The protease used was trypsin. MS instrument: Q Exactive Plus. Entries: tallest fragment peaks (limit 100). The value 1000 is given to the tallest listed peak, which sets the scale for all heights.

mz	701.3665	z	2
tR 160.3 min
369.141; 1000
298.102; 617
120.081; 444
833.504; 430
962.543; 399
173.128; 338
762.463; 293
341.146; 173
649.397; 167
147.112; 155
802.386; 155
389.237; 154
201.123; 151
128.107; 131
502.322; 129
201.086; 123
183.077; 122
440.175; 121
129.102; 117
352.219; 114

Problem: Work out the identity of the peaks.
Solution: 147.112 [y1] | 389.237 [y3] | 502.322 [y4] | 649.397 [y5] | 762.463 [y6] | 833.504 [y7] | 962.543 [y8] | 183.077 [b2] | 298.102 [b3] | 369.141 [b4] | 440.175 [b5] | 129.102 [y1-H2O] | 341.146 [a4] | 201.086 [int AE] | 120.081 [immonium F]

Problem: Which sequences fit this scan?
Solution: [Gln->pyro-Glu]-QADAAEALFLLEK [99%]

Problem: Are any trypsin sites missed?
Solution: Missed sites: 0.

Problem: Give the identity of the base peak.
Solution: m/z 369.141 is labelled b4, which refers to the first 4 residues (QADA), charge 1+.

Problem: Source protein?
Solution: Protein tyrosine phosphatase domain-containing protein 1 (Ptpdc1, Q6NZK8), residues 663 to 675.